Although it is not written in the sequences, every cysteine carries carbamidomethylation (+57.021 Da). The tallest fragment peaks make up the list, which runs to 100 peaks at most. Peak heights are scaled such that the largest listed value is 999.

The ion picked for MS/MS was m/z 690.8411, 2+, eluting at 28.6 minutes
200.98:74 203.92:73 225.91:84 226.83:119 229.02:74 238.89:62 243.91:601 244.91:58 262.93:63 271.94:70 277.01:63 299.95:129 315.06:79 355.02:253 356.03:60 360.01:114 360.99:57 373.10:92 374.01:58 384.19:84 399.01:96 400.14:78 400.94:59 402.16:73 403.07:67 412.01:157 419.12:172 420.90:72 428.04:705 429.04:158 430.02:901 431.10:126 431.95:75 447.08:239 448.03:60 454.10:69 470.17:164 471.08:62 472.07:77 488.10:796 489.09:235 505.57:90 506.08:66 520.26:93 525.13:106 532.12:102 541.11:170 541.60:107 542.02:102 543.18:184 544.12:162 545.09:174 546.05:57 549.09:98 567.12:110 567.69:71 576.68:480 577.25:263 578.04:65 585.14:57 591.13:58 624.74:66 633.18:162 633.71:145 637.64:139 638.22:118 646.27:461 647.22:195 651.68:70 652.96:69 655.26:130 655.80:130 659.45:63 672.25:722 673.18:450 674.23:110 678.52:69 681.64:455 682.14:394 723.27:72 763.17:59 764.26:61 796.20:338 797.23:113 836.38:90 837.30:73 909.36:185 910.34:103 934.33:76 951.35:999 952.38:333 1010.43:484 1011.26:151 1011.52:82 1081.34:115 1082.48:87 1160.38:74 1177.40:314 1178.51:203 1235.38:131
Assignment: DIAATINHDPEGK, confident
Modifications: none
Error: -0.3 ppm
Explained intensity: 43%
Observed mass: 1379.668 Da
Residues the ladder does not order: P10-E11, G12-K13
Annotation:
- 200.98: a2
- 203.92: y2
- 229.02: b2
- 271.94: a3
- 299.95: b3
- 315.06: y3-H2O
- 430.02: y4
- 431.10: y4 M+1
- 454.10: b5-H2O
- 472.07: b5
- 505.57: y9++
- 541.11: y10++
- 545.09: y5
- 546.05: y5 M+1
- 567.12: b6-H2O
- 576.68: y11++
- 585.14: b6
- 633.18: y12++
- 681.64: precursor-H2O++
- 682.14: y6
- 796.20: y7
- 797.23: y7 M+1
- 836.38: b8
- 909.36: y8
- 910.34: y8 M+1
- 934.33: b9-NH3
- 951.35: b9
- 952.38: b9 M+1
- 1010.43: y9
- 1011.26: y9 M+1
- 1081.34: y10
- 1082.48: y10 M+1
- 1160.38: b11-NH3
- 1177.40: b11
- 1178.51: b11 M+1

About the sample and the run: The sample under study is from Rhizobium cf. leguminosarum. Experimental condition: material: whole cell lysate; treatment: sulfoquinovose. Peptides were generated by digestion with trypsin. The measurements used LTQ Orbitrap Elite as the mass spectrometer and CID for fragmentation. Fragments were measured at unit resolution, so match them within 0.5 m/z.